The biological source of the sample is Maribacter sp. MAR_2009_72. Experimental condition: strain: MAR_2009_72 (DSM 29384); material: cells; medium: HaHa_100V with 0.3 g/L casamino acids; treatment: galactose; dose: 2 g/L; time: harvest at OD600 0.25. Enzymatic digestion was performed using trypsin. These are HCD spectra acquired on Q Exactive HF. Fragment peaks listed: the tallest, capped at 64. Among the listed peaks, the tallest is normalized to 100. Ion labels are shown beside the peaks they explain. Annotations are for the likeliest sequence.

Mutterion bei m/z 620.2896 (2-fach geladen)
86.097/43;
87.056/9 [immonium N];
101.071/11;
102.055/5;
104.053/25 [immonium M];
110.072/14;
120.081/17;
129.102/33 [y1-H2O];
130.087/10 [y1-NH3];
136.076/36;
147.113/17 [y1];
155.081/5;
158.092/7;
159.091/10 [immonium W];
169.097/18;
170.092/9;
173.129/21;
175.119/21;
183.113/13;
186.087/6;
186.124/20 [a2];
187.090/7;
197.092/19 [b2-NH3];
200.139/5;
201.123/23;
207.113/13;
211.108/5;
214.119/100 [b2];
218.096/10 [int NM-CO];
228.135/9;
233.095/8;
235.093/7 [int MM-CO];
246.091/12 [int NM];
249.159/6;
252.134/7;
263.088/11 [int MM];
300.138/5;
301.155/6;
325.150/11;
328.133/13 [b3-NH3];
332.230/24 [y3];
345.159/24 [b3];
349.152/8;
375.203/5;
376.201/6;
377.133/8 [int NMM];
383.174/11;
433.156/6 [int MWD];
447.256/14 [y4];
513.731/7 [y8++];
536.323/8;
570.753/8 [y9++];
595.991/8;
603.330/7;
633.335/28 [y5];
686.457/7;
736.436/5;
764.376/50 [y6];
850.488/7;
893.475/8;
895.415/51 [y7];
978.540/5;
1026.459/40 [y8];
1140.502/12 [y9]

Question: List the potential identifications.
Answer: VNMMMWDGKK, confident, 99%